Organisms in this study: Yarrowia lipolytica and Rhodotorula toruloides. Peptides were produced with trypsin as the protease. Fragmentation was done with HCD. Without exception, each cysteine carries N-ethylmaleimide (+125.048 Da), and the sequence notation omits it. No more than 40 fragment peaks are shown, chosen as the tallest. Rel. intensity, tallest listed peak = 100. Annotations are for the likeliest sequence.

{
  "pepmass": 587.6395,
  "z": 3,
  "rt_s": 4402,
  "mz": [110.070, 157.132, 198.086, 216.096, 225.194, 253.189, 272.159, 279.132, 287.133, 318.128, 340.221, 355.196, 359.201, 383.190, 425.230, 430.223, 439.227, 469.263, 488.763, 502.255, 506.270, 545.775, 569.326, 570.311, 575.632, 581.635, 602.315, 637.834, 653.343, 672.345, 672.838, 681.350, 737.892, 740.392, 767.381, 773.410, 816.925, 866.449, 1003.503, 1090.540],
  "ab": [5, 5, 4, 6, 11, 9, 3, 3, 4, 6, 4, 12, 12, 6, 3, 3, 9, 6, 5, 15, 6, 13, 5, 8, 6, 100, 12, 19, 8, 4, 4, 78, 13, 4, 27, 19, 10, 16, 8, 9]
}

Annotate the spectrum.
359.201 y3 +PSR | 506.270 y4 +F | 653.343 y5 +F | 767.381 y6 +N | 866.449 y7 +V | 1003.503 y8 +H | 502.255 y8(2+) | 1090.540 y9 +S | 545.775 y9(2+) | 602.315 y10(2+) +L | 637.834 y11(2+) +A | 681.350 y12(2+) +S | 737.892 y13(2+) +I | 773.410 y14(2+) +A | 816.925 y15(2+) +S | 216.096 b2 +QS | 287.133 b3 +A | 672.345 y12-18(2+) | 672.838 y12-17(2+) | 198.086 b2-18 | 383.190 b4-17 | 740.392 b8-18 | 439.227 b9-18(2+) | 488.763 b10-18(2+) | 581.635 prec-18(3+) | 272.159 SAI internal | 110.070 imm H

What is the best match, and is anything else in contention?
QSAISALSHVNFFPSR
Conf.: 0.99

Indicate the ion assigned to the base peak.
The annotation at m/z 581.635 is prec-18(3+), which stands for the whole peptide after loss of water.